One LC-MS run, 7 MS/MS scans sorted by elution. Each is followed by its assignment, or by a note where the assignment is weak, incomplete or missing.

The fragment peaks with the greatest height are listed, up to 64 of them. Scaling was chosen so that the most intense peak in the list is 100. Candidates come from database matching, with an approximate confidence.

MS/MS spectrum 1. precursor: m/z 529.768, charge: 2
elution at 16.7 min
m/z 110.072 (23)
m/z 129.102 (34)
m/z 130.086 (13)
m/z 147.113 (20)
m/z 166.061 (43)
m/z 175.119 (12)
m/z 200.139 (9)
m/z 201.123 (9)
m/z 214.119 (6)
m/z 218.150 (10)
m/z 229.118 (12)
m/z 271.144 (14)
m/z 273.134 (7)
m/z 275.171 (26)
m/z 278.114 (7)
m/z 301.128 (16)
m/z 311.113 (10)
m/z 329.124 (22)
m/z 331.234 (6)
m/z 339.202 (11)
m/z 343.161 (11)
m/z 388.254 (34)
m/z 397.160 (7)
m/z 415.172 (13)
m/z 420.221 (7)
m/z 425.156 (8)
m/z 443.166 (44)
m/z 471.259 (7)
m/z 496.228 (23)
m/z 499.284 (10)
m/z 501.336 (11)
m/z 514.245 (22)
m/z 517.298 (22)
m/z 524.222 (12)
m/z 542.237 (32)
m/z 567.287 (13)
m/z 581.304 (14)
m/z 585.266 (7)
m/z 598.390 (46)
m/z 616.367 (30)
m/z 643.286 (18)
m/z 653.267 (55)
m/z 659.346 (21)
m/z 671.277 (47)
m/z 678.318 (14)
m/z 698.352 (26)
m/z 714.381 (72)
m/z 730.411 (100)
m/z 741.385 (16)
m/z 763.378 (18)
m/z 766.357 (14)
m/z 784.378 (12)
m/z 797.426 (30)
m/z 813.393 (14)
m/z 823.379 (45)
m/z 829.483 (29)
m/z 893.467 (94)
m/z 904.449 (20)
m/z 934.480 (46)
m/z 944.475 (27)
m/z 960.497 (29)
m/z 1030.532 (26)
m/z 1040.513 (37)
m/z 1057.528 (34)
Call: (fo)-HYNVELGAK
Match probability: 90%
Next best: none
Fragment ions:
m/z 110.072 (23) [immonium H]
m/z 129.102 (34) [y1-H2O]
m/z 130.086 (13) [y1-NH3]
m/z 147.113 (20) [y1]
m/z 166.061 (43) [b1]
m/z 175.119 (12) [?]
m/z 200.139 (9) [y2-H2O]
m/z 201.123 (9) [y2-NH3]
m/z 214.119 (6) [internal-NV]
m/z 218.150 (10) [y2]
m/z 229.118 (12) [internal-VE]
m/z 271.144 (14) [?]
m/z 273.134 (7) [?]
m/z 275.171 (26) [y3]
m/z 278.114 (7) [internal-YN]
m/z 301.128 (16) [a2]
m/z 311.113 (10) [b2-H2O]
m/z 329.124 (22) [b2]
m/z 331.234 (6) [?]
m/z 339.202 (11) [?]
m/z 343.161 (11) [internal-NVE]
m/z 388.254 (34) [y4]
m/z 397.160 (7) [?]
m/z 415.172 (13) [a3]
m/z 420.221 (7) [?]
m/z 425.156 (8) [b3-H2O]
m/z 443.166 (44) [b3]
m/z 471.259 (7) [?]
m/z 496.228 (23) [?]
m/z 499.284 (10) [y5-H2O]
m/z 501.336 (11) [?]
m/z 514.245 (22) [?]
m/z 517.298 (22) [y5]
m/z 524.222 (12) [b4-H2O]
m/z 542.237 (32) [b4]
m/z 567.287 (13) [?]
m/z 581.304 (14) [?]
m/z 585.266 (7) [?]
m/z 598.390 (46) [?]
m/z 616.367 (30) [y6]
m/z 643.286 (18) [a5]
m/z 653.267 (55) [b5-H2O]
m/z 659.346 (21) [?]
m/z 671.277 (47) [b5]
m/z 678.318 (14) [?]
m/z 698.352 (26) [?]
m/z 714.381 (72) [?]
m/z 730.411 (100) [y7]
m/z 741.385 (16) [?]
m/z 763.378 (18) [?]
m/z 766.357 (14) [b6-H2O]
m/z 784.378 (12) [?]
m/z 797.426 (30) [?]
m/z 813.393 (14) [?]
m/z 823.379 (45) [b7-H2O]
m/z 829.483 (29) [?]
m/z 893.467 (94) [y8]
m/z 904.449 (20) [?]
m/z 934.480 (46) [?]
m/z 944.475 (27) [?]
m/z 960.497 (29) [?]
m/z 1030.532 (26) [?]
m/z 1040.513 (37) [?]
m/z 1057.528 (34) [?]

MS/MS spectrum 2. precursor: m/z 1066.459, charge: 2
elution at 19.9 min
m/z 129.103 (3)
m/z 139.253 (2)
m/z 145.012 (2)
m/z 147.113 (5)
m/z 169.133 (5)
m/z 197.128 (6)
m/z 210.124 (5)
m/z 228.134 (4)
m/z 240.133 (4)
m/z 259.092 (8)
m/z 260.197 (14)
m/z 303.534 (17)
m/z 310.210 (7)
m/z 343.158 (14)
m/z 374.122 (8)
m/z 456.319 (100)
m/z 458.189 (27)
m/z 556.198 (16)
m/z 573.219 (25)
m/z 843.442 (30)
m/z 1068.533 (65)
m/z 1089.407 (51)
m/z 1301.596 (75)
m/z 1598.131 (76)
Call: (fo)-KADDDEEEEAEEEEPVIK
Match probability: 85%
Next best: none
Fragment ions:
m/z 129.103 (3) [a1]
m/z 139.253 (2) [?]
m/z 145.012 (2) [?]
m/z 147.113 (5) [y1]
m/z 169.133 (5) [internal-PV-CO]
m/z 197.128 (6) [internal-PV]
m/z 210.124 (5) [b2-H2O]
m/z 228.134 (4) [b2]
m/z 240.133 (4) [?]
m/z 259.092 (8) [internal-EE]
m/z 260.197 (14) [y2]
m/z 303.534 (17) [?]
m/z 310.210 (7) [internal-PVI]
m/z 343.158 (14) [b3]
m/z 374.122 (8) [internal-DEE]
m/z 456.319 (100) [y4]
m/z 458.189 (27) [b4]
m/z 556.198 (16) [b5-NH3]
m/z 573.219 (25) [b5]
m/z 843.442 (30) [y7]
m/z 1068.533 (65) [?]
m/z 1089.407 (51) [b9]
m/z 1301.596 (75) [y11]
m/z 1598.131 (76) [?]

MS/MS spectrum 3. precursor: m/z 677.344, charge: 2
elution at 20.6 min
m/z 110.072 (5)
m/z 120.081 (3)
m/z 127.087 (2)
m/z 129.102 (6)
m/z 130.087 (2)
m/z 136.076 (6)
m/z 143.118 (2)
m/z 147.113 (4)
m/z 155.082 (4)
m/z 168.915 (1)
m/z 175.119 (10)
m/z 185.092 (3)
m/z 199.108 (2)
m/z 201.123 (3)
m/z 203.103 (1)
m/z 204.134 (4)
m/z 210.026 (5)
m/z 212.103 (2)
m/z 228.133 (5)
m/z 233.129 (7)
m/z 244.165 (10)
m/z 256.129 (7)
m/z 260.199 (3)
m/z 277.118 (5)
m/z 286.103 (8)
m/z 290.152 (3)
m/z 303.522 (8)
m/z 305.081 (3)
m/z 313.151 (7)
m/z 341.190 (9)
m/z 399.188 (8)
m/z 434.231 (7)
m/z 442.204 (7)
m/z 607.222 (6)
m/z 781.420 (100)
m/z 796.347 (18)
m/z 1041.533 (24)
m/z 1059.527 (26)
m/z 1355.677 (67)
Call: (fo)-VGAGPYPTEIHGK
Match probability: 85%
Next best: none
Fragment ions:
m/z 110.072 (5) [immonium H]
m/z 120.081 (3) [?]
m/z 127.087 (2) [internal-GP-CO]
m/z 129.102 (6) [y1-H2O]
m/z 130.087 (2) [y1-NH3]
m/z 136.076 (6) [immonium Y]
m/z 143.118 (2) [?]
m/z 147.113 (4) [y1]
m/z 155.082 (4) [internal-GP]
m/z 168.915 (1) [?]
m/z 175.119 (10) [?]
m/z 185.092 (3) [b2]
m/z 199.108 (2) [internal-PT]
m/z 201.123 (3) [?]
m/z 203.103 (1) [?]
m/z 204.134 (4) [y2]
m/z 210.026 (5) [?]
m/z 212.103 (2) [?]
m/z 228.133 (5) [a3]
m/z 233.129 (7) [?]
m/z 244.165 (10) [?]
m/z 256.129 (7) [b3]
m/z 260.199 (3) [?]
m/z 277.118 (5) [?]
m/z 286.103 (8) [?]
m/z 290.152 (3) [?]
m/z 303.522 (8) [?]
m/z 305.081 (3) [?]
m/z 313.151 (7) [b4]
m/z 341.190 (9) [y3]
m/z 399.188 (8) [?]
m/z 434.231 (7) [?]
m/z 442.204 (7) [?]
m/z 607.222 (6) [?]
m/z 781.420 (100) [y7]
m/z 796.347 (18) [?]
m/z 1041.533 (24) [y9]
m/z 1059.527 (26) [?]
m/z 1355.677 (67) [?]

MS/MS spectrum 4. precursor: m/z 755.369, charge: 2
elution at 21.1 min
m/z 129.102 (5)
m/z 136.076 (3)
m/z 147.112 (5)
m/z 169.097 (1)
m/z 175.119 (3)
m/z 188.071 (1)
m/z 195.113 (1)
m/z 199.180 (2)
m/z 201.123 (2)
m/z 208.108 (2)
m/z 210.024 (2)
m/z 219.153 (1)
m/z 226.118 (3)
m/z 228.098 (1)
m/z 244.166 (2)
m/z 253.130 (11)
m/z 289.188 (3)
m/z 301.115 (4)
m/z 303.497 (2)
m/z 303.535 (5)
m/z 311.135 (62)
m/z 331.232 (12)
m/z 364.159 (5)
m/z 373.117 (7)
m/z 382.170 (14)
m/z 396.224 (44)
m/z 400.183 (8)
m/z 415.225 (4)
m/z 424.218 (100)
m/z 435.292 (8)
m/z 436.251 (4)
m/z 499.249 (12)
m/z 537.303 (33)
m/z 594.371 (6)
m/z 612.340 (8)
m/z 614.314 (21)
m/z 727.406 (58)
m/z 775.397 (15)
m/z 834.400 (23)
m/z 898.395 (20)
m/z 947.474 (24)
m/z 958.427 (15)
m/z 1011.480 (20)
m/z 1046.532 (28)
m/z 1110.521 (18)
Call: (fo)-NKEVIGM(ox)EEFAAK
Match probability: 75%
Next best: none
Fragment ions:
m/z 129.102 (5) [y1-H2O]
m/z 136.076 (3) [?]
m/z 147.112 (5) [y1]
m/z 169.097 (1) [?]
m/z 175.119 (3) [?]
m/z 188.071 (1) [?]
m/z 195.113 (1) [?]
m/z 199.180 (2) [?]
m/z 201.123 (2) [y2-NH3]
m/z 208.108 (2) [?]
m/z 210.024 (2) [?]
m/z 219.153 (1) [?]
m/z 226.118 (3) [?]
m/z 228.098 (1) [?]
m/z 244.166 (2) [?]
m/z 253.130 (11) [b2-H2O]
m/z 289.188 (3) [y3]
m/z 301.115 (4) [?]
m/z 303.497 (2) [?]
m/z 303.535 (5) [?]
m/z 311.135 (62) [?]
m/z 331.232 (12) [?]
m/z 364.159 (5) [?]
m/z 373.117 (7) [?]
m/z 382.170 (14) [b3-H2O]
m/z 396.224 (44) [?]
m/z 400.183 (8) [b3]
m/z 415.225 (4) [?]
m/z 424.218 (100) [?]
m/z 435.292 (8) [?]
m/z 436.251 (4) [y4]
m/z 499.249 (12) [b4]
m/z 537.303 (33) [?]
m/z 594.371 (6) [?]
m/z 612.340 (8) [b5]
m/z 614.314 (21) [?]
m/z 727.406 (58) [?]
m/z 775.397 (15) [?]
m/z 834.400 (23) [y8-CH4SO]
m/z 898.395 (20) [y8]
m/z 947.474 (24) [?]
m/z 958.427 (15) [?]
m/z 1011.480 (20) [y9]
m/z 1046.532 (28) [?]
m/z 1110.521 (18) [?]

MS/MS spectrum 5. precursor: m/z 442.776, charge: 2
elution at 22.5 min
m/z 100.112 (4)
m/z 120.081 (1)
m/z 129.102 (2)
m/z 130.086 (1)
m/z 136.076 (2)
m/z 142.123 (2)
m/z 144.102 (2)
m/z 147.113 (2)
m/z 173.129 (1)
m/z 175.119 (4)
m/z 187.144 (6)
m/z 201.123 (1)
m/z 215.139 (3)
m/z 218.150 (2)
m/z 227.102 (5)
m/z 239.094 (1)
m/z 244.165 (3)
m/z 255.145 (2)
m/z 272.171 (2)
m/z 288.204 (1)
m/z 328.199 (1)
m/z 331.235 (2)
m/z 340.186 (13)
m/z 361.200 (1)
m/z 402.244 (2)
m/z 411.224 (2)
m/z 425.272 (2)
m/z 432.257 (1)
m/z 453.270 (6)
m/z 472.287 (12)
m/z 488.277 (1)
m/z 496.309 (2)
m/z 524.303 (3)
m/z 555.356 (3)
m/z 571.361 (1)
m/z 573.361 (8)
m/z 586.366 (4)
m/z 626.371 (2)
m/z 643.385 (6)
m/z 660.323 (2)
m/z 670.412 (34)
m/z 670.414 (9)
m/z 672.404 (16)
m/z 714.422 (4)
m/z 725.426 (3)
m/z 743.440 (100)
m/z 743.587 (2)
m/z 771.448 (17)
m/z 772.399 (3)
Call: ITPELLAK
Match probability: 45%
Next best: LTPELLAK, probability 45%
Fragment ions (top candidate):
m/z 100.112 (4) [?]
m/z 120.081 (1) [?]
m/z 129.102 (2) [y1-H2O]
m/z 130.086 (1) [y1-NH3]
m/z 136.076 (2) [?]
m/z 142.123 (2) [?]
m/z 144.102 (2) [?]
m/z 147.113 (2) [y1]
m/z 173.129 (1) [?]
m/z 175.119 (4) [?]
m/z 187.144 (6) [a2]
m/z 201.123 (1) [y2-NH3]
m/z 215.139 (3) [b2]
m/z 218.150 (2) [y2]
m/z 227.102 (5) [?]
m/z 239.094 (1) [?]
m/z 244.165 (3) [?]
m/z 255.145 (2) [?]
m/z 272.171 (2) [?]
m/z 288.204 (1) [?]
m/z 328.199 (1) [?]
m/z 331.235 (2) [y3]
m/z 340.186 (13) [?]
m/z 361.200 (1) [?]
m/z 402.244 (2) [?]
m/z 411.224 (2) [?]
m/z 425.272 (2) [?]
m/z 432.257 (1) [?]
m/z 453.270 (6) [?]
m/z 472.287 (12) [?]
m/z 488.277 (1) [?]
m/z 496.309 (2) [?]
m/z 524.303 (3) [?]
m/z 555.356 (3) [y5-H2O]
m/z 571.361 (1) [?]
m/z 573.361 (8) [y5]
m/z 586.366 (4) [?]
m/z 626.371 (2) [?]
m/z 643.385 (6) [?]
m/z 660.323 (2) [?]
m/z 670.412 (34) [?]
m/z 670.414 (9) [y6]
m/z 672.404 (16) [?]
m/z 714.422 (4) [?]
m/z 725.426 (3) [?]
m/z 743.440 (100) [?]
m/z 743.587 (2) [?]
m/z 771.448 (17) [?]
m/z 772.399 (3) [?]

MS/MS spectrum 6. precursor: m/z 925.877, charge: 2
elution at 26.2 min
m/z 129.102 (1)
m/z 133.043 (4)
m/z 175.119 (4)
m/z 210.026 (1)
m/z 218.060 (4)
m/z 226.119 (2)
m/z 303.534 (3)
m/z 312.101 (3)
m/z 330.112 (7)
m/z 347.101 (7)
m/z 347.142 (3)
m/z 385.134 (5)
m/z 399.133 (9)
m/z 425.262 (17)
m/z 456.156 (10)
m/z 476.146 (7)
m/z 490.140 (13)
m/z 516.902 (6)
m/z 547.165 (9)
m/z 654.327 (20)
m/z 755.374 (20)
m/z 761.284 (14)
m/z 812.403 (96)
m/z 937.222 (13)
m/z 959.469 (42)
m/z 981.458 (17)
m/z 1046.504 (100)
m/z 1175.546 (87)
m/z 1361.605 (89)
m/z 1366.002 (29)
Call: C(pyrocam)SVC(cam)GEESFGTGGDHIR
Match probability: 70%
Next best: none
Fragment ions:
m/z 129.102 (1) [?]
m/z 133.043 (4) [immonium C(cam)]
m/z 175.119 (4) [y1]
m/z 210.026 (1) [?]
m/z 218.060 (4) [internal-C(cam)G]
m/z 226.119 (2) [?]
m/z 303.534 (3) [?]
m/z 312.101 (3) [b3-H2O]
m/z 330.112 (7) [b3]
m/z 347.101 (7) [internal-C(cam)GE]
m/z 347.142 (3) [?]
m/z 385.134 (5) [?]
m/z 399.133 (9) [?]
m/z 425.262 (17) [y3]
m/z 456.156 (10) [?]
m/z 476.146 (7) [internal-C(cam)GEE]
m/z 490.140 (13) [b4]
m/z 516.902 (6) [?]
m/z 547.165 (9) [b5]
m/z 654.327 (20) [y6]
m/z 755.374 (20) [y7]
m/z 761.284 (14) [?]
m/z 812.403 (96) [y8]
m/z 937.222 (13) [?]
m/z 959.469 (42) [y9]
m/z 981.458 (17) [?]
m/z 1046.504 (100) [y10]
m/z 1175.546 (87) [y11]
m/z 1361.605 (89) [y13]
m/z 1366.002 (29) [?]

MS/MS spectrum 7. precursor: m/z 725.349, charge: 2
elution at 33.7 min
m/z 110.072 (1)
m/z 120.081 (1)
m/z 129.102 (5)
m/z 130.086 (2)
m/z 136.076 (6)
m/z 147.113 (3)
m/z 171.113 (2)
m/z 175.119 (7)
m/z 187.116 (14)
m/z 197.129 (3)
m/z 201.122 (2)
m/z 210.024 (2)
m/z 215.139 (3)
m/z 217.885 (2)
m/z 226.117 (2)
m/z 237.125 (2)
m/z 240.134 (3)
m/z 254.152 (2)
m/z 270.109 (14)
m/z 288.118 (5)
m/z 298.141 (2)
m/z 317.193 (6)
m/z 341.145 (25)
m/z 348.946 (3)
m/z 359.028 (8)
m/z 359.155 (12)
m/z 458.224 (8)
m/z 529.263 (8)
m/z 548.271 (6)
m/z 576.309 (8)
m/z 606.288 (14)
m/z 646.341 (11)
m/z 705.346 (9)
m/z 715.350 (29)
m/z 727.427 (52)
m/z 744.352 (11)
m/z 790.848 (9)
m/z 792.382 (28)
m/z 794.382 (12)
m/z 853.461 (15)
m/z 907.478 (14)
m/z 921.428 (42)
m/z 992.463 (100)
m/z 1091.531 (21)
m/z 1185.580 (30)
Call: (fo)-SATAVAESVSSDAAR
Match probability: 85%
Next best: none
Fragment ions:
m/z 110.072 (1) [?]
m/z 120.081 (1) [?]
m/z 129.102 (5) [?]
m/z 130.086 (2) [?]
m/z 136.076 (6) [?]
m/z 147.113 (3) [?]
m/z 171.113 (2) [internal-AV]
m/z 175.119 (7) [y1]
m/z 187.116 (14) [?]
m/z 197.129 (3) [?]
m/z 201.122 (2) [?]
m/z 210.024 (2) [?]
m/z 215.139 (3) [?]
m/z 217.885 (2) [?]
m/z 226.117 (2) [?]
m/z 237.125 (2) [?]
m/z 240.134 (3) [?]
m/z 254.152 (2) [?]
m/z 270.109 (14) [b3-H2O]
m/z 288.118 (5) [b3]
m/z 298.141 (2) [?]
m/z 317.193 (6) [y3]
m/z 341.145 (25) [b4-H2O]
m/z 348.946 (3) [?]
m/z 359.028 (8) [?]
m/z 359.155 (12) [b4]
m/z 458.224 (8) [b5]
m/z 529.263 (8) [b6]
m/z 548.271 (6) [?]
m/z 576.309 (8) [?]
m/z 606.288 (14) [y6]
m/z 646.341 (11) [?]
m/z 705.346 (9) [y7]
m/z 715.350 (29) [?]
m/z 727.427 (52) [?]
m/z 744.352 (11) [?]
m/z 790.848 (9) [?]
m/z 792.382 (28) [y8]
m/z 794.382 (12) [?]
m/z 853.461 (15) [?]
m/z 907.478 (14) [?]
m/z 921.428 (42) [y9]
m/z 992.463 (100) [y10]
m/z 1091.531 (21) [y11]
m/z 1185.580 (30) [?]

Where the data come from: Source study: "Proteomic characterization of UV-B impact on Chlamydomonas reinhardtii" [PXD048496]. Taxon: Chlamydomonas reinhardtii. The study examines how UV-B exposure changes the proteome of the green alga Chlamydomonas reinhardtii, with attention to photoprotection and light-harvesting complex proteins. Cells were exposed to UV-B or kept under a UV-B-blocking filter, both under dim white light, for 16 h, in three biological replicates each. Sample details: material: cells, membrane-enriched pellet; treatment: UV-B; time: 16 h; medium: High Salt Medium. The peptides come from proteins digested with trypsin. These spectra were measured on Q Exactive HF.